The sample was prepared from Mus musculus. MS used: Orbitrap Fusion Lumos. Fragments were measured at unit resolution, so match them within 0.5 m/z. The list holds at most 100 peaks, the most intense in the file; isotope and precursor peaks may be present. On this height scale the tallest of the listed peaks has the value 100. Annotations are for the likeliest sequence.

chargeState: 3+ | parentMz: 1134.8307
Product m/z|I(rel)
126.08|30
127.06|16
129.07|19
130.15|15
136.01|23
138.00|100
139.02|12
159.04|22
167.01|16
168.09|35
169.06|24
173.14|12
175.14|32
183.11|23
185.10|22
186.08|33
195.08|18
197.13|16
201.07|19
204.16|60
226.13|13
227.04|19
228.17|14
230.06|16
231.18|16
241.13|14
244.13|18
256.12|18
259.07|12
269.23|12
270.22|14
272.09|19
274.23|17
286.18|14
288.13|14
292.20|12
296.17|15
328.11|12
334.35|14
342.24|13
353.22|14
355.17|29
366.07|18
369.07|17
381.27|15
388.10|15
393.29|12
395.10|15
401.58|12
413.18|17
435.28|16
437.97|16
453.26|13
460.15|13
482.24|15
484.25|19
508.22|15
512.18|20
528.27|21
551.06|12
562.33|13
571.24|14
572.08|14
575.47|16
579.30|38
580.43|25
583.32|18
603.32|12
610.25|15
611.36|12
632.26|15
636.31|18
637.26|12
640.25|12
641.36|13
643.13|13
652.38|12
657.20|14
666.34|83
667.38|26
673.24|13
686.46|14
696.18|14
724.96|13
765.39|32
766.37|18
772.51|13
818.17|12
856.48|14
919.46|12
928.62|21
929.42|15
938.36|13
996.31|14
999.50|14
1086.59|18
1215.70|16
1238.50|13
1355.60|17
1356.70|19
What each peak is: none
Candidate: unknown